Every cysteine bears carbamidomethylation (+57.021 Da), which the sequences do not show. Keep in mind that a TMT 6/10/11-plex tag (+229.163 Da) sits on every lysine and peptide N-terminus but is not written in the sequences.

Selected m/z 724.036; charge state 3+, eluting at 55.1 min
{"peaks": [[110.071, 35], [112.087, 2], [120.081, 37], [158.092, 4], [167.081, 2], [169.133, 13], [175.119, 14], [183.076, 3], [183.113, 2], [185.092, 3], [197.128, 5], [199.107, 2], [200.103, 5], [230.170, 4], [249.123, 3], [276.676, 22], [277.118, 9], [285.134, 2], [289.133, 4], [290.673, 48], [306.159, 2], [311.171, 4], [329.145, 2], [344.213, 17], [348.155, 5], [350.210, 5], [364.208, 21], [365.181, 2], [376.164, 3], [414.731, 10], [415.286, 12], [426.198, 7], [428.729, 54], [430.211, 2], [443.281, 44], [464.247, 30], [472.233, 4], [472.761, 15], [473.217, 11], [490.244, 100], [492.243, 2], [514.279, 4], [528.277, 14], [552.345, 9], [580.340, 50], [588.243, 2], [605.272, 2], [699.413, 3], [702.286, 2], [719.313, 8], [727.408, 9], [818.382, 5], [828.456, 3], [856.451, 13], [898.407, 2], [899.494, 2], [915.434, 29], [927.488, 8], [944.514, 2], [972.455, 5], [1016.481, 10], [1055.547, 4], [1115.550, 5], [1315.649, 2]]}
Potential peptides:
  NVHFEAQVTPVNDPSMR, near certain
PTMs: only the fixed ones; Calculated monoisotopic mass: 2169.0840 Da; Share of listed intensity explained: 90%; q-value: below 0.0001; From protein: Titin (sls, Q9I7U4); Residues: 768-784; Organism: Drosophila melanogaster; Residues whose order the peaks leave open: P14-S15
Interpreted peaks:
  175.119 y1
  306.159 y2
  490.244 y4
  605.272 y5
  719.313 y6
  818.382 y7
  915.434 y8
  1016.481 y9
  1115.550 y10
  344.213 b1
  443.281 b2
  580.340 b3
  290.673 b3²⁺
  727.408 b4
  364.208 b4²⁺
  856.451 b5
  428.729 b5²⁺
  927.488 b6
  464.247 b6²⁺
  1055.547 b7
  528.277 b7²⁺
  158.092 y1-NH3
  289.133 y2-NH3
  376.164 y3-NH3
  472.233 y4-H2O
  473.217 y4-NH3
  588.243 y5-NH3
  702.286 y6-NH3
  898.407 y8-NH3
  415.286 a2
  552.345 a3
  699.413 a4
  828.456 a5
  899.494 a6
  167.081 PS-H2O internal
  169.133 PV-CO internal
  185.092 PS internal
  197.128 PV internal
  199.107 TP internal
  200.103 AQ internal
  249.123 FE-CO internal
  277.118 FE internal
  285.134 HF internal
  311.171 PVN internal
  329.145 EAQ internal
  348.155 FEA internal
  426.198 PVND internal
  110.071 imm(H)
  112.087 imm(R-NH3)
  120.081 imm(F)
  230.170 whole tag

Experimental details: Material from Drosophila melanogaster was analysed. Protein digestion was performed with trypsin. The peptide ions were fragmented by HCD; the mass spectrometer was Orbitrap Fusion.